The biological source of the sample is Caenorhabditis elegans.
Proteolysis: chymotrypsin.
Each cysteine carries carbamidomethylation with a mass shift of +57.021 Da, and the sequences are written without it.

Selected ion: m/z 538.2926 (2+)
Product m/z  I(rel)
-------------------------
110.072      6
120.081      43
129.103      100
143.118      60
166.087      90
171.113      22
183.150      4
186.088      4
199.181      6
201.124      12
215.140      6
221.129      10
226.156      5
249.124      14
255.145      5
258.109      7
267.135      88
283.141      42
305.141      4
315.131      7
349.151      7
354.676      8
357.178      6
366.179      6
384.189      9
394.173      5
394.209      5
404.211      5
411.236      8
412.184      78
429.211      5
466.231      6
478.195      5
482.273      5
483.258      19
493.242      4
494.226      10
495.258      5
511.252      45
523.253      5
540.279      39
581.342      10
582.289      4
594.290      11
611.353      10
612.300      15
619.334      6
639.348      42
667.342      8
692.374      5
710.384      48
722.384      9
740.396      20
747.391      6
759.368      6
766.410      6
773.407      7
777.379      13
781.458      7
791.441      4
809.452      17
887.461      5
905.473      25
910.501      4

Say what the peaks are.
- y_1, 166.087
- y_2, 267.135
- y_7, 777.379
- y_8, 905.473
- b_2, 171.113
- b_6, 581.342
- b_7, 710.384
- b_8, 809.452
- b_9, 910.501
- y_2-H2O, 249.124
- y_7-H2O, 759.368
- y_8-H2O, 887.461
- b_7-H2O, 692.374
- b_8-H2O, 791.441
- a_2, 143.118
- a_8, 781.458
- int(GQ), 186.088
- int(VT), 201.124
- int(KP), 226.156
- int(QE), 258.109
- int(PGQ), 283.141
- int(GQE), 315.131
- int(QEV), 357.178
- int(KPGQ), 411.236
- int(PGQE), 412.184
- int(PGQEV), 511.252
- int(PGQEVT), 612.300
- imm. F, 120.081

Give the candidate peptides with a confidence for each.
- AVKPGQEVTF [0.99]

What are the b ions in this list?
b2, b6, b7, b8 and b9.

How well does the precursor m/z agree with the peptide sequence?
-0.3 ppm, based on a calculated m/z of 538.2928.

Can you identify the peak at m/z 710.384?
Ion: b_7. m/z: 710.384. Corresponds to the first 7 residues (AVKPGQE), charge 1+.